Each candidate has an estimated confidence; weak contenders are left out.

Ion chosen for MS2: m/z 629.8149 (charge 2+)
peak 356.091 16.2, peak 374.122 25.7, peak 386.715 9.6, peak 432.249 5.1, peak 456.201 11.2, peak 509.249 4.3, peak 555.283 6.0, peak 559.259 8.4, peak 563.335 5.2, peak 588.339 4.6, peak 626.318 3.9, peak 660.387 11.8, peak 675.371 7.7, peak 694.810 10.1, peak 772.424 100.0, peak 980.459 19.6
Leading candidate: EDEIPSGVDVAK
Est. probability: 0.90
Modifications: none | Monoisotopic mass: 1257.6089 Da | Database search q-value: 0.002 | Protein: Plastocyanin major isoform, chloroplastic (DRT112, P42699) | Residues: 111-122 | Observed mass: 1257.615 Da | Peptide ends: one end was not made by the enzyme | Order taken from the database: E1-E3, G7-V8, D9-K12
Peak annotations: 772.424 [y8] | 374.122 [b3] | 386.715 [y8++] | 675.371 [y7] | 555.283 [internal PSGVDV] | 432.249 [y4] | 588.339 [y6]

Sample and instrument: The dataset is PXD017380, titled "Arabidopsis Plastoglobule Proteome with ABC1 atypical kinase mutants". Source species: Arabidopsis thaliana. Experimental condition: strain: Col-0; time: 2.5 weeks growth; medium: soil, 16 hour photoperiod. The peptides come from proteins digested with trypsin. Which instrument? Q Exactive.